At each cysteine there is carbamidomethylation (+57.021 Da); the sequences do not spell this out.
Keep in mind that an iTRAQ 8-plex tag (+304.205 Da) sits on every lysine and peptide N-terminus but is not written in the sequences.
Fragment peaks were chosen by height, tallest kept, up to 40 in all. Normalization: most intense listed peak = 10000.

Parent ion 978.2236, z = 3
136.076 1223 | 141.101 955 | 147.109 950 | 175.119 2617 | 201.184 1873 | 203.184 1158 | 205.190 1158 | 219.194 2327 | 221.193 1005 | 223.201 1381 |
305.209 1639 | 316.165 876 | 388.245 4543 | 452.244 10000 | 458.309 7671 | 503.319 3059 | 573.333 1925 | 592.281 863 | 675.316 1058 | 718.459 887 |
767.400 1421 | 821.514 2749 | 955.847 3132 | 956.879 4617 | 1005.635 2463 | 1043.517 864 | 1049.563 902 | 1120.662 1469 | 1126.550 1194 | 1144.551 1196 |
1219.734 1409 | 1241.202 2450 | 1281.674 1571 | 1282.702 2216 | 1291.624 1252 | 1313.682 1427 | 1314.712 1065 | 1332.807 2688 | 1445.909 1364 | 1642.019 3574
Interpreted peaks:
m/z 452.244: b_1
m/z 458.309: y_4
m/z 1642.019: y_12
m/z 503.319: y_6++
m/z 821.514: y_12++
m/z 1332.807: y_9
m/z 175.119: y_1
m/z 1005.635: y_6
m/z 1241.202: y_19++
m/z 573.333: y_5
m/z 1120.662: y_7
m/z 767.400: b_4
m/z 1219.734: y_8
m/z 1445.909: y_10
m/z 1291.624: b_8
m/z 1144.551: b_7
m/z 1126.550: b_7-H2O
m/z 1314.712: b_18-NH3++
m/z 316.165: internal-PAF
m/z 1043.517: b_6
Ranking:
1. M(+15.99)PAFFETFPVILVDKDGIIR (confidence 0.99)
Modified residues: oxidation on M1; Explained intensity: 60%; Cleavages seen: 13 of 19; Species: Phaeodactylum tricornutum

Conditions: The sample is from Phaeodactylum tricornutum. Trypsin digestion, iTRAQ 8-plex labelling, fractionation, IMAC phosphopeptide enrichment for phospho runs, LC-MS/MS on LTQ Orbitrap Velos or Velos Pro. Protein cleavage by trypsin. Instrument of acquisition: LTQ Orbitrap Velos.